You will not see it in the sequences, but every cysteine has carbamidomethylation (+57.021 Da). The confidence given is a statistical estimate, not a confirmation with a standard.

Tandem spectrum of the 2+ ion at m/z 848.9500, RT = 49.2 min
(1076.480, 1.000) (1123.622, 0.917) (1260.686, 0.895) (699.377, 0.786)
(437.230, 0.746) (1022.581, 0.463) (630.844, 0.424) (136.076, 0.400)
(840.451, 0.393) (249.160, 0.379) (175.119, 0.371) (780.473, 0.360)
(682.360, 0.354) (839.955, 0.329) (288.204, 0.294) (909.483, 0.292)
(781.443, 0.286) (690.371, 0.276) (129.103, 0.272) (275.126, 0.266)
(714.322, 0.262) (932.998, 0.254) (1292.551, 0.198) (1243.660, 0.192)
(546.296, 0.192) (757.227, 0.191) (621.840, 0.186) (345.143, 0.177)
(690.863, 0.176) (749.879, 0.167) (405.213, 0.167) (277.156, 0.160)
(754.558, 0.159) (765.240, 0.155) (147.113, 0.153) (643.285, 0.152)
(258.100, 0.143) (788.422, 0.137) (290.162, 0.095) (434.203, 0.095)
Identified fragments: y_1 175.12; y_2 288.20; y_5 682.36; y_6 781.44; y_7 909.48; y_8 1022.58; y_9 1123.62; y_10 1260.69; y_10++ 630.84; y_11++ 699.38; b_3 437.23; b_6 788.42; y_10-NH3 1243.66; y_10-H2O++ 621.84; y_11-H2O++ 690.37; y_11-NH3++ 690.86; prec-H2O++ 839.96; prec-NH3++ 840.45; HH internal 275.13
Best match: LWHHTLQVHQELR, 99%
Chemical formula: C77H117N25O19; Monoisotopic mass: 1695.8958 Da; Error: -6.1 ppm; Intensity explained: 60%; Bonds covered: 9 of 12; Taxon: Homo sapiens; Measured neutral mass: 1695.885 Da

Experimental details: Derived from Homo sapiens. Conditions of this sample: run type: fraction series; strain: HEK293; material: cells; dose: 250 µg peptide; fraction: 06. Proteins were subjected to digestion with trypsin. Ions fragmented via HCD.